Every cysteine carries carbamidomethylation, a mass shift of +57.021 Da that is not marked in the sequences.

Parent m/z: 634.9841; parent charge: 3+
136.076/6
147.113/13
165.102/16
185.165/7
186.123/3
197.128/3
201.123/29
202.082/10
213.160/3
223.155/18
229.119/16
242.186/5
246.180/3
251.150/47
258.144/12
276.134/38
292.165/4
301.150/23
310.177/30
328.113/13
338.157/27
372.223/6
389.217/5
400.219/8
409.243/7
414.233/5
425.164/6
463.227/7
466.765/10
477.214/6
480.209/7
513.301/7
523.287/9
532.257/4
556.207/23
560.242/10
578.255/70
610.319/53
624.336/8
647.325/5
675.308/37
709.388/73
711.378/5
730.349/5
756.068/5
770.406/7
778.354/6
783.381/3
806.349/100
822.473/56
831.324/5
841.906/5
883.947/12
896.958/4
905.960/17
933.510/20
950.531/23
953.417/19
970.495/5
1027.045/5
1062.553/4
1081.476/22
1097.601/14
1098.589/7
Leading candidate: HLPDDPMFQLVSNVYK
Estimated confidence: very strong, 99%
Error: -2.2 ppm
Intensity explained: 80%
Cleavages seen: 13 of 15
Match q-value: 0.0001
From protein: Citrate synthase (PSYICH_LOCUS8557, A0A9P0CYN4)
Protein positions: 370-385
Annotated peaks:
147.113 y1 +K
310.177 y2 +Y
409.243 y3 +V
523.287 y4 +N
610.319 y5 +S
709.388 y6 +V
822.473 y7 +L
950.531 y8 +Q
1097.601 y9 +F
251.150 b2 +HL
463.227 b4 +PD
578.255 b5 +D
675.308 b6 +P
338.157 b6^2+
806.349 b7 +M
953.417 b8 +F
477.214 b8^2+
1081.476 b9 +Q
647.325 b11^2+ +LV
292.165 y2-18
933.510 y8-17
466.765 y8-18^2+
560.242 b5-18
223.155 a2
778.354 a7
185.165 int. LV-28
202.082 int. SN
213.160 int. LV
276.134 int. FQ
301.150 int. VSN
328.113 int. PDD
389.217 int. FQL
400.219 int. VSNV
414.233 int. LVSN
425.164 int. PDDP
556.207 int. PDDPM
136.076 imm Y

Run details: Source species: Psylliodes chrysocephalus. Experimental condition: material: whole body, adult females (pool of 4). Proteolytic enzyme: trypsin. Acquired on Q Exactive with HCD.